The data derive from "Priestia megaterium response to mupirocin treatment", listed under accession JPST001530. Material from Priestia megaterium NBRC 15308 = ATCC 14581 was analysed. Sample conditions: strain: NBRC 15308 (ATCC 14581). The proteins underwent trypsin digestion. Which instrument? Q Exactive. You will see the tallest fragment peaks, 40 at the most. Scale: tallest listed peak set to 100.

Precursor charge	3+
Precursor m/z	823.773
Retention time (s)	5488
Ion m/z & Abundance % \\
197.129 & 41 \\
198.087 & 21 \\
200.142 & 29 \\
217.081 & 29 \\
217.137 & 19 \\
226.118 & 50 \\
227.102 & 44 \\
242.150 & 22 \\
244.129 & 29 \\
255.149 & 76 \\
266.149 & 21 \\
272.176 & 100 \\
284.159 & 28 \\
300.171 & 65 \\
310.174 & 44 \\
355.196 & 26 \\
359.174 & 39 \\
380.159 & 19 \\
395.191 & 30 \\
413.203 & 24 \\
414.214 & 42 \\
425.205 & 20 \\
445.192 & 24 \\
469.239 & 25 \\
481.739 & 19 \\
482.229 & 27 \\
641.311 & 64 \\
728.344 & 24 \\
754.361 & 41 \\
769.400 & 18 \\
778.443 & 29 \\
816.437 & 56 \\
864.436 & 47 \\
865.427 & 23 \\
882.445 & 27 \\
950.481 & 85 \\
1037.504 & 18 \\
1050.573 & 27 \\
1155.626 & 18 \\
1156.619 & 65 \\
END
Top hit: WLNPEKNPVIIQSPVSELDKY (very likely)
Share of listed intensity explained: 50% | Cleavages seen: 7 of 20 | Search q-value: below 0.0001 | Protein match: L,D-transpeptidase catalytic domain protein (BG04_2473, A0A0B6A6Z4) | Position in protein: 419-439 | Protein's organism: Priestia megaterium | Neutral mass: 2468.297 Da | Order taken from the database: W1-L2, P4-N7, P8-S13, P14-V15, S16-L18, K20-Y21
Identified fragments: int SPV-H2O = 266.149, a2 = 272.176, int SPV = 284.159, b2 = 300.171, y2 = 310.174, int PEK = 355.196, int PVSE = 413.203, b3 = 414.214, y3 = 425.205, int SELD = 445.192, int NPEK = 469.239, b8-NH3^2+ = 481.739, int PVSELD = 641.311, y6 = 754.361, b7-H2O = 864.436, b7-NH3 = 865.427, b7 = 882.445, y8 = 950.481